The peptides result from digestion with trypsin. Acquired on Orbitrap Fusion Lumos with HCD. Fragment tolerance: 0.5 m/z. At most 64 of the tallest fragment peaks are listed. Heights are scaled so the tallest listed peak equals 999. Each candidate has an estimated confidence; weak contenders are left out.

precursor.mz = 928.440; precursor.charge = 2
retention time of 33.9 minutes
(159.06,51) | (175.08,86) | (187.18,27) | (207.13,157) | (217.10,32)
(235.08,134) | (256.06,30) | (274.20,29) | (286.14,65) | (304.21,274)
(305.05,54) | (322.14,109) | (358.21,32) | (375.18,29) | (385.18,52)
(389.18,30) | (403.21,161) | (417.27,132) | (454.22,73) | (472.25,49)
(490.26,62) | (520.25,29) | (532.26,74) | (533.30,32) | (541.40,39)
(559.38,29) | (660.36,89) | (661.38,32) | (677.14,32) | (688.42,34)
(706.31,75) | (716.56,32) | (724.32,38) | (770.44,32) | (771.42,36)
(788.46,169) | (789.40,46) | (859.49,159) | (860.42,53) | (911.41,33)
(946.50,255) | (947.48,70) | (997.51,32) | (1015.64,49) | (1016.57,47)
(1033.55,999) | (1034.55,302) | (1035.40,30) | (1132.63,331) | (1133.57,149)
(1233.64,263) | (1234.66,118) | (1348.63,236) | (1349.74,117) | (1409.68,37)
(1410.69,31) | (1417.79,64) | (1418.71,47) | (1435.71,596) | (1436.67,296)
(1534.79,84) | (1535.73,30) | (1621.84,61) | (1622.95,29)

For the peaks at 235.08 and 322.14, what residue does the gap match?
The separation is 87.06, consistent with serine (S) at residue mass 87.03.

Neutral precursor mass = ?
Using (m/z − 1.00728) × 2, the mass is 1854.865 Da.

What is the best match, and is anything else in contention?
SFSVSDTVSSAQQDLER (0.99)

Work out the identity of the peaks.
* 175.08 = y1
* 207.13 = a2
* 217.10 = b2-H2O
* 235.08 = b2
* 286.14 = y2-H2O
* 304.21 = y2 or b3-H2O
* 322.14 = b3
* 403.21 = b4-H2O
* 417.27 = y3
* 490.26 = b5-H2O
* 532.26 = y4
* 533.30 = y4 iso1
* 660.36 = y5
* 661.38 = y5 iso1
* 706.31 = b7-H2O
* 724.32 = b7
* 770.44 = y6-H2O
* 771.42 = y6-NH3
* 788.46 = y6
* 789.40 = y6 iso1
* 859.49 = y7
* 860.42 = y7 iso1
* 946.50 = y8
* 947.48 = y8 iso1
* 997.51 = b10
* 1015.64 = y9-H2O
* 1033.55 = y9
* 1034.55 = y9 iso1
* 1132.63 = y10
* 1133.57 = y10 iso1
* 1233.64 = y11
* 1234.66 = y11 iso1
* 1348.63 = y12
* 1349.74 = y12 iso1
* 1417.79 = y13-H2O
* 1435.71 = y13
* 1436.67 = y13 iso1
* 1534.79 = y14
* 1621.84 = y15
* 1622.95 = y15 iso1